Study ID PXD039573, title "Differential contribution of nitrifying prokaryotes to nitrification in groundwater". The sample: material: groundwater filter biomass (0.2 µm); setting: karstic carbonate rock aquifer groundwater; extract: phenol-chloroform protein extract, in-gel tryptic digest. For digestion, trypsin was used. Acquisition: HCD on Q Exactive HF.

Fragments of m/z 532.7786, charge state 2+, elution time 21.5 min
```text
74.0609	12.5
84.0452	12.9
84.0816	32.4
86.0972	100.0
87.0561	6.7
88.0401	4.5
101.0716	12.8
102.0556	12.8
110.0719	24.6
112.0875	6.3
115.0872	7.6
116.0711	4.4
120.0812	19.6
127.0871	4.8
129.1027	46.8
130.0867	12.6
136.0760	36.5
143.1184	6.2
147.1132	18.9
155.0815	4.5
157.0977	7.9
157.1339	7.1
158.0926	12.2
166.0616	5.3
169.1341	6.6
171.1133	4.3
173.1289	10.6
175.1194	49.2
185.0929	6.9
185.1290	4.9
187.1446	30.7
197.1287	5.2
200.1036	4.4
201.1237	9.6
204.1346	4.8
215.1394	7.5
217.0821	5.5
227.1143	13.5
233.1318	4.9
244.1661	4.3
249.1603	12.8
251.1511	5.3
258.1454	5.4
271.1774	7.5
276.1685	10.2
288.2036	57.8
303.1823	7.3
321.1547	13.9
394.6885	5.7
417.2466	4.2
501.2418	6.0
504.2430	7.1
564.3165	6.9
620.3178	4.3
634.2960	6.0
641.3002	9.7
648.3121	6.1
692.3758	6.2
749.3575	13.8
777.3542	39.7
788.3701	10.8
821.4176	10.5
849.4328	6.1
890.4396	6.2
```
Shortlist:
- SREQFEIR, confident, 99%
Error: +1.5 ppm | Backbone bonds with an ion: 6 of 7 | Precursor neutral mass: 1063.543 Da | Order not fixed by the main ion series: S1-R2
Fragment ions:
175.1194	y1+
288.2036	y2+
417.2466	y3+
564.3165	y4+
692.3758	y5+
821.4176	y6+
501.2418	b4+
648.3121	b5+
777.3542	b6+
890.4396	b7+
158.0926	y1-NH3+
271.1774	y2-NH3+
227.1143	b2-NH3+
620.3178	a5+
749.3575	a6+
84.0452	imm. E-H2O
86.0972	imm. L/I
101.0716	imm. Q
102.0556	imm. E
112.0875	imm. R-NH3
120.0812	imm. F